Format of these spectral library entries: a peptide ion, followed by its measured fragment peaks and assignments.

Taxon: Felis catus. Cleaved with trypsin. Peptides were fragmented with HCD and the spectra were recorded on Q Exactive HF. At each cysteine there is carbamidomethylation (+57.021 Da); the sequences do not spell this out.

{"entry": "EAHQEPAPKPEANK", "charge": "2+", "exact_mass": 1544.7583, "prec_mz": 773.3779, "Mz": [110.072, 129.103, 147.113, 152.017, 158.964, 208.278, 225.936, 226.156, 227.102, 238.382, 261.156, 266.125, 298.139, 320.137, 332.195, 337.162, 338.146, 355.173, 373.188, 395.168, 448.195, 466.203, 523.284, 558.292, 577.237, 595.246, 659.325, 763.334, 764.379, 783.433, 934.504, 951.530, 994.372, 1062.543, 1191.625], "int": [915, 733, 116, 81, 98, 706, 97, 524, 120, 85, 156, 373, 178, 456, 142, 177, 648, 176, 124, 432, 334, 428, 115, 999, 385, 442, 111, 172, 145, 496, 126, 796, 98, 151, 140], "label": ["imm H", "y1-18", "y1", "", "", "", "", "int PK", "int EP", "", "y2", "int HQ", "int EPA", "b3-18", "y3", "int AHQ", "b3", "", "", "int HQE", "b4-18", "b4", "int PKPEA", "y5", "b5-18", "b5", "", "b7", "parent-18(2+)", "y7", "y9-17", "y9", "", "y10-18", ""]}
Confidence: probable, 90%

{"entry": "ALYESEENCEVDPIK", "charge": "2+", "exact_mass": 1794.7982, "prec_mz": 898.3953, "Mz": [129.102, 130.087, 136.076, 138.055, 147.113, 157.134, 168.066, 183.149, 185.129, 199.073, 201.088, 202.088, 211.145, 217.081, 244.094, 249.160, 265.119, 293.114, 302.393, 303.174, 328.114, 346.128, 348.195, 357.250, 362.131, 426.916, 472.275, 518.195, 539.249, 553.340, 571.346, 681.324, 700.384, 758.912, 803.379, 804.377, 860.417, 974.451, 1096.554, 1097.559, 1103.492, 1168.605, 1214.554, 1319.578, 1448.622], "int": [48, 43, 999, 97, 139, 299, 20, 90, 219, 23, 24, 27, 40, 27, 22, 35, 181, 169, 24, 23, 26, 28, 48, 423, 26, 20, 145, 23, 38, 23, 77, 22, 45, 23, 51, 91, 83, 90, 47, 156, 89, 25, 36, 214, 73], "label": ["y1-18", "y1-17", "imm Y", "", "y1", "a2", "", "int PI-28", "b2", "int ES-18", "", "", "int PI", "int ES", "int EN", "", "int YE-28", "int YE", "", "", "", "", "b3", "y3", "", "", "y4", "", "", "y5-18", "y5", "", "y6", "", "", "", "y7", "y8", "", "", "y9", "", "", "y11", "y12"]}
Confidence: probable, 90%

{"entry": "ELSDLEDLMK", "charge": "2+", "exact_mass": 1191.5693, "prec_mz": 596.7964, "Mz": [84.045, 84.081, 86.097, 102.055, 104.053, 110.072, 120.081, 127.087, 129.066, 129.102, 130.087, 133.043, 136.076, 141.066, 147.113, 155.082, 157.098, 157.133, 169.134, 175.106, 183.113, 185.092, 187.144, 197.129, 199.181, 201.123, 203.067, 203.103, 215.139, 225.123, 227.175, 229.118, 231.097, 243.135, 258.091, 267.117, 278.153, 295.111, 305.182, 311.171, 312.155, 314.134, 315.107, 343.234, 358.161, 360.157, 391.239, 427.183, 440.249, 454.707, 457.278, 506.267, 560.219, 570.368, 635.310, 651.317, 669.430, 747.441, 748.392, 811.353, 832.496, 860.528, 950.449, 965.418], "int": [59, 122, 999, 80, 233, 50, 34, 78, 43, 231, 220, 35, 60, 38, 284, 53, 47, 32, 56, 84, 79, 113, 44, 256, 263, 151, 46, 83, 370, 83, 58, 165, 29, 58, 38, 69, 121, 46, 48, 30, 30, 47, 46, 213, 76, 29, 71, 36, 41, 63, 49, 52, 35, 53, 61, 36, 64, 36, 50, 56, 44, 44, 48, 57], "label": ["imm E-18", "imm K-17", "imm L/I", "a1", "imm M", "", "", "", "", "y1-18", "y1-17", "", "", "", "y1", "", "", "", "", "", "int LS-18", "", "", "", "", "int LS", "int SD", "", "a2", "b2-18", "", "int DL", "", "b2", "", "", "y2", "", "", "", "b3-18", "", "", "", "int DLE", "int DLM", "y3", "b4-18", "", "", "", "y4", "", "", "y5", "", "", "", "y6", "", "", "", "y8", ""]}
Confidence: secure, 99%

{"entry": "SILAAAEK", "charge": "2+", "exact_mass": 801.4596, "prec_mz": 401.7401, "Mz": [60.045, 60.057, 69.071, 70.066, 72.082, 84.045, 84.081, 86.097, 87.056, 102.055, 112.087, 115.087, 116.071, 119.050, 120.081, 128.107, 129.102, 130.087, 131.118, 143.082, 143.118, 147.113, 157.134, 158.092, 159.113, 169.060, 169.134, 171.113, 173.129, 175.119, 185.129, 187.071, 197.129, 199.181, 201.088, 201.123, 214.118, 227.176, 240.134, 243.134, 251.644, 254.150, 256.166, 258.145, 271.176, 276.155, 288.202, 289.133, 300.156, 306.160, 327.204, 347.193, 366.250, 384.262, 405.230, 418.230, 446.260, 489.265, 502.280, 557.294, 575.305, 602.351, 688.389, 704.390], "int": [16, 16, 34, 114, 100, 21, 32, 999, 21, 32, 18, 19, 22, 16, 30, 16, 73, 38, 17, 28, 16, 90, 22, 48, 16, 24, 42, 15, 457, 590, 42, 56, 23, 211, 13, 90, 19, 84, 29, 20, 75, 22, 47, 82, 90, 76, 24, 13, 42, 36, 15, 35, 32, 38, 39, 41, 28, 49, 100, 13, 26, 50, 24, 13], "label": ["a1", "", "", "", "", "imm E-18", "imm K-17", "imm L/I", "", "imm E", "", "int AA-28", "", "", "", "", "y1-18", "y1-17", "", "int AA", "", "y1", "int LA-28", "", "", "", "", "", "a2", "", "int LA", "", "", "int IL-28", "int AE", "b2", "int AAA", "int IL", "", "", "", "", "int LAA", "y2-18", "", "y2", "", "", "", "", "int LAAA", "y3", "", "", "", "y4", "", "y5", "", "", "", "y6", "", ""]}
Confidence: secure, 99%

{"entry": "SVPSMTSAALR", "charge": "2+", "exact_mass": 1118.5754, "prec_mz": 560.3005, "Mz": [84.045, 84.082, 86.097, 102.056, 104.053, 116.071, 127.087, 129.102, 130.087, 141.102, 143.082, 147.113, 157.097, 159.113, 161.092, 167.082, 169.097, 169.134, 171.077, 171.150, 175.119, 185.092, 185.165, 187.108, 189.087, 197.129, 199.108, 201.124, 213.160, 215.103, 225.124, 227.102, 233.129, 234.148, 240.136, 242.151, 258.146, 261.123, 270.145, 276.156, 288.155, 298.123, 314.171, 320.206, 328.151, 338.135, 358.143, 365.185, 390.167, 439.220, 467.246, 517.310, 536.272, 591.281, 618.357, 638.398, 639.403, 692.329, 732.392, 749.400, 805.420, 836.431, 904.482, 933.482], "int": [47, 50, 197, 45, 73, 123, 57, 105, 60, 49, 74, 133, 174, 381, 129, 88, 128, 123, 224, 119, 146, 239, 116, 999, 209, 119, 64, 47, 97, 553, 53, 184, 97, 80, 70, 49, 92, 129, 640, 134, 160, 47, 123, 44, 57, 97, 71, 127, 222, 58, 93, 109, 762, 337, 205, 74, 108, 141, 206, 192, 90, 356, 62, 163], "label": ["", "", "imm L/I", "", "imm M", "", "", "", "", "", "", "", "", "a2", "", "", "b2-18", "", "", "", "y1", "", "", "b2", "", "", "", "", "", "", "", "", "", "", "", "", "", "", "", "", "", "", "", "", "", "", "", "", "", "", "y9(2+)", "y5", "", "", "y6", "", "", "", "", "y7", "", "y8", "", "y9"]}
Confidence: secure, 99%

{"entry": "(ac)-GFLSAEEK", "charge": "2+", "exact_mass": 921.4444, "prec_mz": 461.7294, "Mz": [67.330, 70.066, 72.078, 72.082, 74.061, 75.831, 80.268, 80.274, 84.045, 84.081, 86.097, 91.058, 102.055, 120.081, 120.722, 129.103, 130.087, 131.082, 136.076, 147.113, 159.077, 167.056, 175.119, 183.113, 185.165, 187.109, 197.129, 201.124, 208.276, 208.300, 213.160, 218.151, 229.125, 233.166, 237.124, 240.134, 247.107, 258.146, 259.093, 276.156, 288.120, 301.188, 303.370, 305.695, 309.200, 321.171, 332.397, 333.178, 359.028, 369.178, 387.188, 405.198, 417.164, 429.088, 476.237, 490.003, 512.333, 563.266, 609.377, 610.383, 676.353, 682.335, 717.784, 776.144], "int": [12, 206, 10, 84, 19, 12, 14, 11, 19, 94, 610, 46, 15, 999, 12, 131, 65, 16, 47, 121, 88, 14, 12, 10, 109, 28, 15, 28, 21, 79, 93, 25, 17, 52, 15, 19, 122, 115, 23, 132, 60, 28, 13, 22, 14, 17, 12, 20, 189, 16, 69, 28, 17, 24, 51, 16, 14, 235, 44, 50, 83, 13, 13, 13], "label": ["", "", "", "", "", "", "", "", "imm E-18", "imm K-17", "imm L/I", "", "imm E", "imm F", "", "y1-18", "y1-17", "int SA-28", "", "y1", "int SA", "", "", "int LS-18", "", "", "", "int LS", "", "", "", "", "", "", "", "", "b2", "y2-18", "int EE", "y2", "int SAE", "", "", "", "", "", "", "", "", "", "y3-18", "y3", "int SAEE", "", "y4", "", "", "y5", "", "", "y6", "", "", ""]}
Confidence: secure, 99%